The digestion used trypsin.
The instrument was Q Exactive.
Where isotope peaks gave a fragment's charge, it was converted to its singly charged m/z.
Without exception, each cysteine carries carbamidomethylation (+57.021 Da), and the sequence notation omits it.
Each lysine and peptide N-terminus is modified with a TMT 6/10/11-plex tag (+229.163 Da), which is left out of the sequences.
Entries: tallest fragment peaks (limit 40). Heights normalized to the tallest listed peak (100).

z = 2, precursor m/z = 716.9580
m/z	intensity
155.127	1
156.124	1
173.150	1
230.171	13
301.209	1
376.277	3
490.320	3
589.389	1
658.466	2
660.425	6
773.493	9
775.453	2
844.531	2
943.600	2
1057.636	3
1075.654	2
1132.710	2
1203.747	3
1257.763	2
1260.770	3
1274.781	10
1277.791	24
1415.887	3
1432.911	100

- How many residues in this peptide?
  7 amino acid residues.

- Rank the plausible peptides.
  1. AKDAVNK [almost certain]

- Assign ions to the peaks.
  y1 = 376.277, y2 = 490.320, y3 = 589.389, y4 = 660.425, y5 = 775.453, y6 = 1132.710, b1 = 301.209, b2 = 658.466, b3 = 773.493, b4 = 844.531, b5 = 943.600, b6 = 1057.636, p = 1432.911, whole tag = 230.171